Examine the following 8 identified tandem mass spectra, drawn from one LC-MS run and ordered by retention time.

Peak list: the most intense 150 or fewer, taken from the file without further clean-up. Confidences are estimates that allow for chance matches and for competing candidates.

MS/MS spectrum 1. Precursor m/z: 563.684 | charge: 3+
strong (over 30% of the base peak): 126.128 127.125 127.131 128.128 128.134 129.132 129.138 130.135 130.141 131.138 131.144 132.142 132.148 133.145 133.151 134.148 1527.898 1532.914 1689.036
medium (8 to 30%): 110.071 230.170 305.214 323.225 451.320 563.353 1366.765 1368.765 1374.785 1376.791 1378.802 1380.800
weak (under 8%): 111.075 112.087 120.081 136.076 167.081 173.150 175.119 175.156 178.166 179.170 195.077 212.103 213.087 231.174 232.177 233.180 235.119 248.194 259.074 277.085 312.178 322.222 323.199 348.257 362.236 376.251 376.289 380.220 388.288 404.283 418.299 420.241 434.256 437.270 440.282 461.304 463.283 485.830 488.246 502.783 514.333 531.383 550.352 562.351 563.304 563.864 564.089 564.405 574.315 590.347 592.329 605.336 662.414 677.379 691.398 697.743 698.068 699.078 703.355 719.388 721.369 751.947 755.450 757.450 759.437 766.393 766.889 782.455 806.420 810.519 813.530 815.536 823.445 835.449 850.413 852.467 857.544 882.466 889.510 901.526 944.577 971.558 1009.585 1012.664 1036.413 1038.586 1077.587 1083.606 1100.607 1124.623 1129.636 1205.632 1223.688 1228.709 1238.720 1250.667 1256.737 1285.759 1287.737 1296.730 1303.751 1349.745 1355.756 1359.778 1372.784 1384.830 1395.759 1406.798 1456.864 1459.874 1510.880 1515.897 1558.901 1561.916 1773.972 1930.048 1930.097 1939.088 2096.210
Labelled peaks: 126.128: reporter ion, 127.125: reporter ion, 127.131: reporter ion, 128.128: reporter ion, 128.134: reporter ion, 129.132: reporter ion, 129.138: reporter ion, 130.135: reporter ion, 130.141: reporter ion, 131.138: reporter ion, 131.144: reporter ion, 132.142: reporter ion, 132.148: reporter ion, 133.145: reporter ion, 133.151: reporter ion, 134.148: reporter ion, 305.214: whole tag, 376.289: a1, 404.283: b1, 451.320: y1, 461.304: b2, 485.830: y3^2, 550.352: y4^2, 590.347: b3, 691.398: a4, 719.388: b4, 806.420: b5, 1238.720: b6, 1285.759: y6, 1689.036: prec
Peptide candidates: {"[+304.2071]-VGEESK[+304.2071]K[+304.2071]": 0.90}
Modified residues: a TMTpro tag on the N-terminus, a TMTpro tag on K6 and a TMTpro tag on K7
Formula: C56[13C]21H132N12[15N]6O22
Calculated monoisotopic mass: 1688.0290 Da
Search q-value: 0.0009
Order not shown by the fragments: none

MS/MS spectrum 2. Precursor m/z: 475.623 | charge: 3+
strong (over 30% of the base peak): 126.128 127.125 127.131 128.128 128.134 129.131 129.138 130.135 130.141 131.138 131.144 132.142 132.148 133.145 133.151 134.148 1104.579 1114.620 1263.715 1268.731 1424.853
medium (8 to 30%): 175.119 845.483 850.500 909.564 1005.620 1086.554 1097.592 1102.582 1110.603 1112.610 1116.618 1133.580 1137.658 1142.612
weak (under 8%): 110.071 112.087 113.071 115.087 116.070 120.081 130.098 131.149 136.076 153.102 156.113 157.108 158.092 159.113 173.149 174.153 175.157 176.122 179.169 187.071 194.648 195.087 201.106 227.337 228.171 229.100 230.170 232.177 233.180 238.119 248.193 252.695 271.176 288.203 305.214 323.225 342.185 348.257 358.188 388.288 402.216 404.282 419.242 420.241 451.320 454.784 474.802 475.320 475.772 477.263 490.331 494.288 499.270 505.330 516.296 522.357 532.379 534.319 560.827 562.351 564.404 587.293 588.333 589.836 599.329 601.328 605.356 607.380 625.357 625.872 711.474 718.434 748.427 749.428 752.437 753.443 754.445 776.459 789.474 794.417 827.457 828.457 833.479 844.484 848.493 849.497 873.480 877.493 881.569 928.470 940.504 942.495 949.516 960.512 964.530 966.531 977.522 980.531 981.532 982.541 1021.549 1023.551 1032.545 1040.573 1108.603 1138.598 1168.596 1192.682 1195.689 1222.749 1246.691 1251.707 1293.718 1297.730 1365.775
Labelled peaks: 112.087: Imm-R-17, 126.128: reporter ion, 127.125: reporter ion, 127.131: reporter ion, 128.128: reporter ion, 128.134: reporter ion, 129.131: reporter ion, 129.138: reporter ion, 130.135: reporter ion, 130.141: reporter ion, 131.138: reporter ion, 131.144: reporter ion, 131.149: reporter ion, 132.142: reporter ion, 132.148: reporter ion, 133.145: reporter ion, 133.151: reporter ion, 134.148: reporter ion, 157.108: y1-18, 158.092: y1-17, 175.119: y1, 176.122: y1 M+1, 271.176: y2-17, 288.203: y2, 305.214: whole tag, 402.216: y3-17, 419.242: y3, 420.241: b1, 477.263: b2, 499.270: y4-17, 516.296: y4, 625.872: b6^2, 881.569: a3, 909.564: b3, 1005.620: y6, 1137.658: b5, 1424.853: prec
Peptide candidates: {"[+304.2071]-DGK[+304.2071]PMLR": 0.95}
Modified residues: a TMTpro tag on the N-terminus and a TMTpro tag on K3
Formula: C50[13C]14H111N13[15N]4O16S
Calculated monoisotopic mass: 1423.8467 Da
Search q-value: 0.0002
Order not shown by the fragments: none

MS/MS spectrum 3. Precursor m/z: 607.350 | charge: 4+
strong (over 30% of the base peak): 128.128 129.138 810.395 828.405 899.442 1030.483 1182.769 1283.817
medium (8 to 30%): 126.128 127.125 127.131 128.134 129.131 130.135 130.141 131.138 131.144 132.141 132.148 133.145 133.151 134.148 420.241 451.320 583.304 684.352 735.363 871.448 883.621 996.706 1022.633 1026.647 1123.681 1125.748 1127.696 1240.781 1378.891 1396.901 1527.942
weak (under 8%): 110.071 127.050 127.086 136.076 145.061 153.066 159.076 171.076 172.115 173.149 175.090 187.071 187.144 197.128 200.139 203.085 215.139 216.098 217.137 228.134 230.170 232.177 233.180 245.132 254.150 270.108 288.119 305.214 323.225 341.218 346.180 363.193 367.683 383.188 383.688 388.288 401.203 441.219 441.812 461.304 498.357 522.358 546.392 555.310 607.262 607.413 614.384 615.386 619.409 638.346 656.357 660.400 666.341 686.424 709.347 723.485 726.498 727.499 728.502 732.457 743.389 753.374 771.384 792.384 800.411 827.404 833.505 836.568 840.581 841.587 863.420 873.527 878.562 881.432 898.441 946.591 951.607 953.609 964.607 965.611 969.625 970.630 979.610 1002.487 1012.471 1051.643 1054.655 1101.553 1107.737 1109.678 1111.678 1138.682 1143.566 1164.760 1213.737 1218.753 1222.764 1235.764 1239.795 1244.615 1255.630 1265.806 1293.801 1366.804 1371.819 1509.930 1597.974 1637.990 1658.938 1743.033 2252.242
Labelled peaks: 126.128: reporter ion, 127.050: internal-SG-18, 127.125: reporter ion, 127.131: reporter ion, 128.128: reporter ion, 128.134: reporter ion, 129.131: reporter ion, 129.138: reporter ion, 130.135: reporter ion, 130.141: reporter ion, 131.138: reporter ion, 131.144: reporter ion, 132.141: reporter ion, 132.148: reporter ion, 133.145: reporter ion, 133.151: reporter ion, 134.148: reporter ion, 136.076: Imm-Y, 145.061: internal-SG, 159.076: internal-TG, 175.090: internal-AM-28, 187.071: internal-GE, 187.144: internal-LT-28, 197.128: internal-LT-18, 203.085: internal-AM, 215.139: internal-LT, 216.098: internal-SGA, 217.137: internal-ML-28, 245.132: internal-ML, 270.108: internal-TGE-18, 288.119: internal-TGE, 305.214: whole tag, 346.180: internal-MLT, 401.203: internal-LTGE, 420.241: b1, 451.320: y1, 546.392: internal-LK[+304.2071], 555.310: a2, 583.304: b2, 656.357: a3, 666.341: b3-18, 684.352: b3, 732.457: internal-GELK[+304.2071], 743.389: a4, 753.374: b4-18, 771.384: b4, 800.411: a5, 810.395: b5-18, 828.405: b5, 871.448: a6, 881.432: b6-18, 883.621: y2, 899.442: b6, 996.706: y3, 1002.487: a7, 1012.471: b7-18, 1030.483: b7, 1107.737: y4-18, 1125.748: y4, 1143.566: b8, 1164.760: y5-18, 1182.769: y5, 1244.615: b9, 1265.806: y6-18, 1283.817: y6, 1378.891: y7-18, 1396.901: y7, 1509.930: y8-18, 1527.942: y8, 1637.990: y10-18, 1743.033: y11
Peptide candidates: {"[+304.2071]-DYTSGAMLTGELK[+304.2071]K[+304.2071]": 0.99}
Modified residues: a TMTpro tag on the N-terminus, a TMTpro tag on K13 and a TMTpro tag on K14
Formula: C89[13C]21H183N19[15N]6O32S
Calculated monoisotopic mass: 2425.3708 Da
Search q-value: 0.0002
Order not shown by the fragments: none

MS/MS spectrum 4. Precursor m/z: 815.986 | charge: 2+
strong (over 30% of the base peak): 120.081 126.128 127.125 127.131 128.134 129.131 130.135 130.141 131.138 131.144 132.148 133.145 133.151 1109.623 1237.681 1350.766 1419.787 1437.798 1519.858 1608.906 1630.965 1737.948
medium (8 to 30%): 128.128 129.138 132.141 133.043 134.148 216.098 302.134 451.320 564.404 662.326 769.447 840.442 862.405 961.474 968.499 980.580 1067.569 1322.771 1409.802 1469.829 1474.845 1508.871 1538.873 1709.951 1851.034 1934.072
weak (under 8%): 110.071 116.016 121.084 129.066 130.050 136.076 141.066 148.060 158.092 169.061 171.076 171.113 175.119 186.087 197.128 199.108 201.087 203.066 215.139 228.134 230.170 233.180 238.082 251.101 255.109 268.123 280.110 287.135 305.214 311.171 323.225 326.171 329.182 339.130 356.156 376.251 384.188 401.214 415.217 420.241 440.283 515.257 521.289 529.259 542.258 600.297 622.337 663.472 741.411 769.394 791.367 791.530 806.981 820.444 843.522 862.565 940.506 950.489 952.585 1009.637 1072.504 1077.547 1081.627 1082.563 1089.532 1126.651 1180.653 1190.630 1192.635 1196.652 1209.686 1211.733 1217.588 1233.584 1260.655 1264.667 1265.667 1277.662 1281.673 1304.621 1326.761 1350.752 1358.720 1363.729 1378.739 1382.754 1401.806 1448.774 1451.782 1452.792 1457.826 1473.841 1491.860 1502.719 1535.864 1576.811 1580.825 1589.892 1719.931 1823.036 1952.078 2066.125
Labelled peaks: 120.081: Imm-F, 121.084: Imm-F M+1, 126.128: reporter ion, 127.125: reporter ion, 127.131: reporter ion, 128.128: reporter ion, 128.134: reporter ion, 129.131: reporter ion, 129.138: reporter ion, 130.135: reporter ion, 130.141: reporter ion, 131.138: reporter ion, 131.144: reporter ion, 132.141: reporter ion, 132.148: reporter ion, 133.145: reporter ion, 133.151: reporter ion, 134.148: reporter ion, 305.214: whole tag, 420.241: b1, 451.320: y1, 521.289: b2, 564.404: y2, 622.337: b3, 663.472: y3, 791.530: y4, 806.981: prec-18^2, 840.442: b5, 862.565: y5, 940.506: a6, 950.489: b6-18, 968.499: b6, 1009.637: y6, 1067.569: b7, 1180.653: b8, 1211.733: y8, 1630.965: prec
Peptide candidates: {"[+304.2071]-DTTFAQVLK[+304.2071]": 0.90}
Modified residues: a TMTpro tag on the N-terminus and a TMTpro tag on K9
Formula: C62[13C]14H125N13[15N]4O21
Calculated monoisotopic mass: 1629.9587 Da
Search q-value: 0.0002
Order not shown by the fragments: none

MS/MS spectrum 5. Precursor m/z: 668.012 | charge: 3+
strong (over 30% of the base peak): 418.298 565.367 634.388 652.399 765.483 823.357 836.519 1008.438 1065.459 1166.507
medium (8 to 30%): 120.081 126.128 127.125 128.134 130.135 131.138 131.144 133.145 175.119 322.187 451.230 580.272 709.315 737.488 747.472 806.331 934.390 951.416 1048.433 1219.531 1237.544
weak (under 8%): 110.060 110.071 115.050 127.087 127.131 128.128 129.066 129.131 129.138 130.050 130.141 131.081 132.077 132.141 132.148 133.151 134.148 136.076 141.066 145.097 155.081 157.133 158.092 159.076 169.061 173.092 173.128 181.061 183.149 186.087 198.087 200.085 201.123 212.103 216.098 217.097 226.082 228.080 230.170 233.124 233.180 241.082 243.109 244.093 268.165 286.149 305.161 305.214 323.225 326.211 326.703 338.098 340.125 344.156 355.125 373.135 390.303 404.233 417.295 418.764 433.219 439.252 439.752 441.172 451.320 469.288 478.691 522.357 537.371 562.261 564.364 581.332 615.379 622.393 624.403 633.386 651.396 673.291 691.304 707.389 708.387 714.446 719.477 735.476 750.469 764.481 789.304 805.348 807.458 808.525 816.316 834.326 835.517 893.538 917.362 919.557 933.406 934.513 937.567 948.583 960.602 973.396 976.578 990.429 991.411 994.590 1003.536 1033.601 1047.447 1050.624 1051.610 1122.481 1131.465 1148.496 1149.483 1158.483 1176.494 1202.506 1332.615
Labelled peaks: 115.050: internal-GG, 120.081: Imm-F, 126.128: reporter ion, 127.125: reporter ion, 127.131: reporter ion, 128.128: reporter ion, 128.134: reporter ion, 129.131: reporter ion, 129.138: reporter ion, 130.135: reporter ion, 130.141: reporter ion, 131.081: internal-TG-28, 131.138: reporter ion, 131.144: reporter ion, 132.141: reporter ion, 132.148: reporter ion, 133.145: reporter ion, 133.151: reporter ion, 134.148: reporter ion, 141.066: internal-TG-18, 145.097: internal-AT-28, 155.081: internal-AT-18, 158.092: y1-17, 159.076: internal-TG, 173.092: internal-AT, 173.128: internal-SL-28, 175.119: y1, 186.087: internal-GQ, 198.087: internal-TGG-18, 201.123: internal-SL, 216.098: internal-TGG, 226.082: internal-NE-18, 243.109: internal-QN, 244.093: internal-NE, 305.161: y2-17, 305.214: whole tag, 322.187: y2, 344.156: internal-TGGQ, 355.125: internal-NEE-18, 373.135: internal-NEE, 390.303: a1, 418.298: b1, 433.219: y3-18, 451.230: y3, 537.371: a2, 562.261: y4-18, 565.367: b2, 580.272: y4, 624.403: a3, 634.388: b3-18, 652.399: b3, 691.304: y5-18, 709.315: y5, 737.488: a4, 747.472: b4-18, 765.483: b4, 805.348: y6-18, 806.331: y6-17, 808.525: a5, 823.357: y6, 836.519: b5, 919.557: b6-18, 933.406: y7-18, 934.390: y7-17, 937.567: b6, 951.416: y7, 976.578: b7-18, 990.429: y8-18, 991.411: y8-17, 994.590: b7, 1008.438: y8, 1033.601: b8-18, 1047.447: y9-18, 1048.433: y9-17, 1051.610: b8, 1065.459: y9, 1148.496: y10-18, 1149.483: y10-17, 1166.507: y10, 1219.531: y11-18, 1237.544: y11, 1332.615: y12-18
Peptide candidates: {"[+304.2071]-LFSLATGGQNEEEFR": 0.99}
Modified residues: a TMTpro tag on the N-terminus
Formula: C82[13C]7H137N21[15N]2O29
Calculated monoisotopic mass: 2001.0128 Da
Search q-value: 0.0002
Order not shown by the fragments: none

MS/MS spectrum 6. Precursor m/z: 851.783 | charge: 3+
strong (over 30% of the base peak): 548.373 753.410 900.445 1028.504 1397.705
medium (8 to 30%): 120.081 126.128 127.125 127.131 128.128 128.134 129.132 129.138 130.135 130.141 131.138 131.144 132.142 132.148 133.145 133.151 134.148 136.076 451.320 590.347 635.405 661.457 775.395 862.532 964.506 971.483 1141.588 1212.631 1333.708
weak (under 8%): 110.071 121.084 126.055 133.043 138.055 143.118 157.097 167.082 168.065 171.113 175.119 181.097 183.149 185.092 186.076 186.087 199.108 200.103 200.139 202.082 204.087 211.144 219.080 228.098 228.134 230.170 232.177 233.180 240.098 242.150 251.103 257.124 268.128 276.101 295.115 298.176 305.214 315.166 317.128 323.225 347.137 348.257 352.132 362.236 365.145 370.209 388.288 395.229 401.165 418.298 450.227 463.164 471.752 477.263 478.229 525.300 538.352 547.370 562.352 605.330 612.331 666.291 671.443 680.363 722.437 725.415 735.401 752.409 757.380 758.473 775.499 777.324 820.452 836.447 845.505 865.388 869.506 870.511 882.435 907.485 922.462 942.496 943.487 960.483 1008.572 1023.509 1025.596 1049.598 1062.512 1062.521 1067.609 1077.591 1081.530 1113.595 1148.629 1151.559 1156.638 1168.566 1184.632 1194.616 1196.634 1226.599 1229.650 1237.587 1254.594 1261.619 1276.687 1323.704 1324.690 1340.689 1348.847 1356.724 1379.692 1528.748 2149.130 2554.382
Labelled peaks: 126.128: reporter ion, 127.125: reporter ion, 127.131: reporter ion, 128.128: reporter ion, 128.134: reporter ion, 129.132: reporter ion, 129.138: reporter ion, 130.135: reporter ion, 130.141: reporter ion, 131.138: reporter ion, 131.144: reporter ion, 132.142: reporter ion, 132.148: reporter ion, 133.145: reporter ion, 133.151: reporter ion, 134.148: reporter ion, 136.076: Imm-Y, 143.118: internal-GL-28, 171.113: internal-GL, 183.149: internal-LP-28, 186.087: internal-QG, 200.103: internal-AQ, 200.139: internal-NL-28, 202.082: internal-SN, 211.144: internal-LP, 219.080: internal-M[+15.9949]A, 228.134: internal-NL, 242.150: internal-AGL, 251.103: internal-YS, 257.124: internal-AQG, 276.101: internal-M[+15.9949]AG, 305.214: whole tag, 315.166: internal-SNL, 317.128: internal-QGM, 347.137: internal-YSN-18, 352.132: internal-GMY, 362.236: b1, 365.145: internal-YSN, 370.209: internal-GLAQ, 451.320: y1, 477.263: b2, 478.229: internal-YSNL, 548.373: y2, 562.352: a3, 590.347: b3, 661.457: y3, 725.415: a4, 735.401: b4-18, 753.410: b4, 758.473: y4-17, 775.499: y4, 836.447: b5-64, 845.505: y5-17, 862.532: y5, 882.435: b5-18, 900.445: b5, 907.485: b6-64, 943.487: a6, 964.506: b7-64, 971.483: b6, 1008.572: y6-17, 1025.596: y6, 1028.504: b7, 1077.591: b8-64, 1113.595: a8, 1141.588: b8, 1148.629: b9-64, 1156.638: y7, 1184.632: a9, 1194.616: b9-18, 1196.634: y8-17, 1212.631: b9, 1276.687: b10-64, 1323.704: y9-18, 1324.690: y9-17, 1333.708: b11-64, 1340.689: b10, 1379.692: b11-18, 1397.705: b11, 1528.748: b12
Peptide candidates: {"[+304.2071]-GDLYM[+15.9949]AGLAQGMYSNLPK[+304.2071]": 0.99}
Modified residues: a TMTpro tag on the N-terminus, oxidation on M5 and a TMTpro tag on K18
Formula: C101[13C]14H183N23[15N]4O33S2
Calculated monoisotopic mass: 2552.3264 Da
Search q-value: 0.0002
Order not shown by the fragments: none

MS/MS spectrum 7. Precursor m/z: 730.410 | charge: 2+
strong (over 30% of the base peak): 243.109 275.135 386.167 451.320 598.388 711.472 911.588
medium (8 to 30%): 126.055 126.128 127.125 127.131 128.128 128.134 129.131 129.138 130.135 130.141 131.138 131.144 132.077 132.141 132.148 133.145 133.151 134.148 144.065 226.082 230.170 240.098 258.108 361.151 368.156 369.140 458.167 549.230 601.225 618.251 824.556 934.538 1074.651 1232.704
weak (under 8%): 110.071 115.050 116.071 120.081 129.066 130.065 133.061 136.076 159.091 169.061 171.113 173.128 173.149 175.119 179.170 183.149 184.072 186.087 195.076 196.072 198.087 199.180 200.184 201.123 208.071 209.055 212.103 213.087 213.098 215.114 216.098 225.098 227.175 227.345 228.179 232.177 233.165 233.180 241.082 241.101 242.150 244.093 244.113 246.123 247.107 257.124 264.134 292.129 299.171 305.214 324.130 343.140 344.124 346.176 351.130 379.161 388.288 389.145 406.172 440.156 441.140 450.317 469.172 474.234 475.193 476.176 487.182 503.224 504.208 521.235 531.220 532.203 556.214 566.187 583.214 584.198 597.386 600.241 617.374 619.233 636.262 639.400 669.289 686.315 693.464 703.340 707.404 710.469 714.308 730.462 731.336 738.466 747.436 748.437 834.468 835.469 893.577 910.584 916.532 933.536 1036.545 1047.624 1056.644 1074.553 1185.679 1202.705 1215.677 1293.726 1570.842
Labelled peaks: 116.071: a1, 120.081: Imm-F, 126.128: reporter ion, 127.125: reporter ion, 127.131: reporter ion, 128.128: reporter ion, 128.134: reporter ion, 129.131: reporter ion, 129.138: reporter ion, 130.135: reporter ion, 130.141: reporter ion, 131.138: reporter ion, 131.144: reporter ion, 132.141: reporter ion, 132.148: reporter ion, 133.145: reporter ion, 133.151: reporter ion, 134.148: reporter ion, 136.076: Imm-Y, 144.065: b1, 173.128: internal-SI-28, 199.180: internal-IL-28, 200.184: internal-IL-28 M+1, 201.123: internal-SI, 215.114: internal-NQ-28, 227.175: internal-IL, 228.179: internal-IL M+1, 240.098: b2-18, 241.082: b2-17, 241.101: b2-18 M+1, 243.109: internal-NQ, 244.113: internal-NQ M+1, 258.108: b2, 264.134: internal-QY-28, 292.129: internal-QY, 305.214: whole tag, 361.151: internal-QYS-18, 368.156: b3-18, 369.140: b3-17, 379.161: internal-QYS, 386.167: b3, 406.172: internal-NQY, 451.320: y1, 521.235: a4, 531.220: b4-18, 532.203: b4-17, 549.230: b4, 598.388: y2, 618.251: b5-18, 619.233: b5-17, 636.262: b5, 693.464: y3-18, 711.472: y3, 824.556: y4, 893.577: y5-18, 911.588: y5, 1056.644: y6-18, 1074.651: y6, 1185.679: y7-17, 1202.705: y7
Peptide candidates: {"[+42.0106]-TNQYSILFK[+304.2071]": 0.99}
Modified residues: acetylation on the N-terminus and a TMTpro tag on K9
Formula: C62[13C]7H107N13[15N]2O19
Calculated monoisotopic mass: 1458.8043 Da
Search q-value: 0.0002
Order not shown by the fragments: none

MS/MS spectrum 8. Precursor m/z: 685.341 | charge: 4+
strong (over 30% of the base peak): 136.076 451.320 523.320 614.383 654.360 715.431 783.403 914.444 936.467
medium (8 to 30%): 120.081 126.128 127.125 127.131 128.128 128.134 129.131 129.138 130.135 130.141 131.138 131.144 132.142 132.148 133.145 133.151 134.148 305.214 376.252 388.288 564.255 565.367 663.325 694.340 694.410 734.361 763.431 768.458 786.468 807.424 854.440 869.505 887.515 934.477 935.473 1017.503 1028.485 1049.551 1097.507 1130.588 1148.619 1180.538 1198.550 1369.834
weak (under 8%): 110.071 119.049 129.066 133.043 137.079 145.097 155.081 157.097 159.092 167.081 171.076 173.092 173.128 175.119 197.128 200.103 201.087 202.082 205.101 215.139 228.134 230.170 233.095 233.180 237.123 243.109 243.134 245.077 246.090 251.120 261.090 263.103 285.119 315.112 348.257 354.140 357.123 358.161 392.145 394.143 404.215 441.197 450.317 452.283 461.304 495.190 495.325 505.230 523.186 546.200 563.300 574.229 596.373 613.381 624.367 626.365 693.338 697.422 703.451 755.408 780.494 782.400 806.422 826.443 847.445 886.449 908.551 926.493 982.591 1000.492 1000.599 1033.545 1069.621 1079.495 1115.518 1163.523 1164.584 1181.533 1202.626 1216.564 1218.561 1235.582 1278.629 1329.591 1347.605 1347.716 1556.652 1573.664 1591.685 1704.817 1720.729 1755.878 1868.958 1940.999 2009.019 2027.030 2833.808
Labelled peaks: 120.081: Imm-F, 126.128: reporter ion, 127.125: reporter ion, 127.131: reporter ion, 128.128: reporter ion, 128.134: reporter ion, 129.131: reporter ion, 129.138: reporter ion, 130.135: reporter ion, 130.141: reporter ion, 131.138: reporter ion, 131.144: reporter ion, 132.142: reporter ion, 132.148: reporter ion, 133.145: reporter ion, 133.151: reporter ion, 134.148: reporter ion, 136.076: Imm-Y, 137.079: Imm-Y M+1, 145.097: internal-TA-28, 155.081: internal-TA-18, 173.092: internal-TA, 197.128: internal-LT-18, 202.082: internal-NS, 205.101: internal-TM-28, 215.139: internal-LT, 233.095: internal-TM, 243.134: internal-EL, 245.077: internal-DE, 246.090: internal-MN, 261.090: internal-ME, 263.103: internal-FD, 305.214: whole tag, 348.257: a1, 358.161: internal-DEL, 376.252: b1, 392.145: internal-FDE, 394.143: internal-MFD, 451.320: y1, 495.190: internal-TMFD, 495.325: a2, 505.230: internal-FDEL, 523.186: internal-MFDE, 523.320: b2, 596.373: y2-18, 614.383: y2, 626.365: a3, 654.360: b3, 697.422: y3-18, 715.431: y3, 755.408: a4, 768.458: y4-18, 783.403: b4, 786.468: y4, 869.505: y5-18, 886.449: a5, 887.515: y5, 914.444: b5, 982.591: y6-18, 1000.492: a6, 1000.599: y6, 1028.485: b6, 1097.507: b7-18, 1115.518: b7, 1198.550: b8-18, 1216.564: b8, 1329.591: b9-18, 1347.605: b9, 1591.685: b11-18, 1720.729: b12-18
Peptide candidates: {"[+304.2071]-AFMEMNSTMFDELTATYK[+304.2071]": 0.99}
Modified residues: a TMTpro tag on the N-terminus and a TMTpro tag on K18
Formula: C109[13C]14H190N22[15N]4O37S3
Calculated monoisotopic mass: 2737.3298 Da
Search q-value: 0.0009
Order not shown by the fragments: F10-E12

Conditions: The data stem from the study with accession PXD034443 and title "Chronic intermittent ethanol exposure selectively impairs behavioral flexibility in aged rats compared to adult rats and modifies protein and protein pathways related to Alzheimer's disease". Species sampled: Rattus norvegicus. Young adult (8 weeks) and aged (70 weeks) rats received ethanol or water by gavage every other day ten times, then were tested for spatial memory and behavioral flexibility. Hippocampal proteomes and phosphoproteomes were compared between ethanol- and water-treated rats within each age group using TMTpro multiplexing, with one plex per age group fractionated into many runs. Recorded for this sample: material: hippocampus; time: young adult (8 weeks old at start); tmt mix: ethanol gavage and water gavage rats; fraction: 8. The peptides come from proteins digested with trypsin. These spectra were measured on Q Exactive HF.